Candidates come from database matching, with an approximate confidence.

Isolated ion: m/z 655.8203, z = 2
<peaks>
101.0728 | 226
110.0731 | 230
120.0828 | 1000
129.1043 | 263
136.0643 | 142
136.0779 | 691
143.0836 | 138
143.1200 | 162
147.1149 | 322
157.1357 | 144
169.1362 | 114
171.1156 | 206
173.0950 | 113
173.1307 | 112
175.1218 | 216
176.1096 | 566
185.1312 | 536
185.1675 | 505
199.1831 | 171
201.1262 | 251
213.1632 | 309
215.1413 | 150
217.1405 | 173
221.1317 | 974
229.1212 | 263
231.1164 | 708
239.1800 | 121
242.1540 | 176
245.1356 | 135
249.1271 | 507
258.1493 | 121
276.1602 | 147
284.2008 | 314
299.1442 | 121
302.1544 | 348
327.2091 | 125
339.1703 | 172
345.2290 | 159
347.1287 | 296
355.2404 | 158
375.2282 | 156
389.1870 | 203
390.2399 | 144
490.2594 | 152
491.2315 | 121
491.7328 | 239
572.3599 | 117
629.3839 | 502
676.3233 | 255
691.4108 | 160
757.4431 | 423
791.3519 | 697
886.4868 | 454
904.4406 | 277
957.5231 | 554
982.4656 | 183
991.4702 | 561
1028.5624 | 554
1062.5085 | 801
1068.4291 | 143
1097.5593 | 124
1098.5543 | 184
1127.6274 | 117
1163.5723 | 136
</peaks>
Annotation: 147.11 y1, 276.16 y2, 375.23 y3, 490.26 y4, 676.32 y6, 791.35 y7, 904.44 y8, 991.47 y9, 1062.51 y10, 249.13 b2, 129.10 y1-H2O, 258.15 y2-H2O, 231.12 b2-H2O, 302.15 b3-H2O, 389.19 b4-H2O, 221.13 a2, 120.08 imm. F
Proposed peptides:
1) FTASIDADDVEK	99%
PTMs: none
Monoisotopic mass: 1309.6038 Da
Protein: Glutamine--fructose-6-phosphate aminotransferase [isomerizing] (glmS, A0A2X0QFP9)
Protein positions: 236-247
Organism: Brochothrix thermosphacta
Precursor neutral mass: 1309.626 Da
Termini: one end was not made by the enzyme

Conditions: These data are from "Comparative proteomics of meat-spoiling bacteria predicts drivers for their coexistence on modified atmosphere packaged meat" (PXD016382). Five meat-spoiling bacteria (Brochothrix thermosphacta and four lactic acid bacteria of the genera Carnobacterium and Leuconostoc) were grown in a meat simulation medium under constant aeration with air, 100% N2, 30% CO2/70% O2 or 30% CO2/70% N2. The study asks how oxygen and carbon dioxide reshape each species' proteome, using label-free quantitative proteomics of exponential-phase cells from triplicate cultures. Sample details: material: bacterial cells; medium: meat simulation medium; time: exponential growth phase. The proteins had been digested by trypsin. Acquisition: HCD on Q Exactive HF-X.